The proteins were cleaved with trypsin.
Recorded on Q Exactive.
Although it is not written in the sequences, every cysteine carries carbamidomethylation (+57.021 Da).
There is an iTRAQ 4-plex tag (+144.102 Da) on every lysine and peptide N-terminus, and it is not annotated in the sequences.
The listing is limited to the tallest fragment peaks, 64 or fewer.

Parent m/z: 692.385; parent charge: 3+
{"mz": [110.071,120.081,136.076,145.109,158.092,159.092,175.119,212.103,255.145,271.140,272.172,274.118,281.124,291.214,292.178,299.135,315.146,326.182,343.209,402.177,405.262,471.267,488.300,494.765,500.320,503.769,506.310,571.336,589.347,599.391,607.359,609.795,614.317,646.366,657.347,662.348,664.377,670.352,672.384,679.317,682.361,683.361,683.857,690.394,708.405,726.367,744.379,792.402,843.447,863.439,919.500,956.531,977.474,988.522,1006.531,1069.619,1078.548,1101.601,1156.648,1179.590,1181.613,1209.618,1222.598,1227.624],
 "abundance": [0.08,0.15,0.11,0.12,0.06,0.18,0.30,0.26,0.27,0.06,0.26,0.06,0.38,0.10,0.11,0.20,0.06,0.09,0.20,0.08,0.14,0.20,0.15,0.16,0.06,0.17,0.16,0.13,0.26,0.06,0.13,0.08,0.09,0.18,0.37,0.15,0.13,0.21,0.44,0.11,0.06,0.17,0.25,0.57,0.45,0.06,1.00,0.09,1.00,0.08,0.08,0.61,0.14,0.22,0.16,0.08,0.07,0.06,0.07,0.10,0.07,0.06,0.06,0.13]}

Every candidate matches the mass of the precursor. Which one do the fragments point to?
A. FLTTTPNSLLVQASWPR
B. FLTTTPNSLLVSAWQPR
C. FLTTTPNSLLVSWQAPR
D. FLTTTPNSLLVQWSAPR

FLTTTPNSLLVSWQAPR, candidate C. b and y ions matched in the spectrum: 14 for A, 15 for B, 17 for C and 15 for D.

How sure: firm
What each peak is: imm. F (120.081) | tag ion (145.109) | y1-NH3 (158.092) | imm. W (159.092) | y1 (175.119) | internal PN (212.103) | y2-NH3 (255.145) | y2 (272.172) | internal SW (274.118) | internal PNS-H2O (281.124) | b1 (292.178) | internal PNS (299.135) | internal WQ (315.146) | y3-NH3 (326.182) | y3 (343.209) | internal SWQ (402.177) | b2 (405.262) | y4 (471.267) | b3-H2O (488.300) | b3 (506.310) | b4-H2O (589.347) | b4 (607.359) | y5 (657.347) | b5-H2O (690.394) | b5 (708.405) | y6-H2O (726.367) | y6 (744.379) | y7 (843.447) | b7 (919.500) | y8 (956.531) | b8-H2O (988.522) | b8 (1006.531) | y9 (1069.619) | b9-H2O (1101.601) | y10 (1156.648)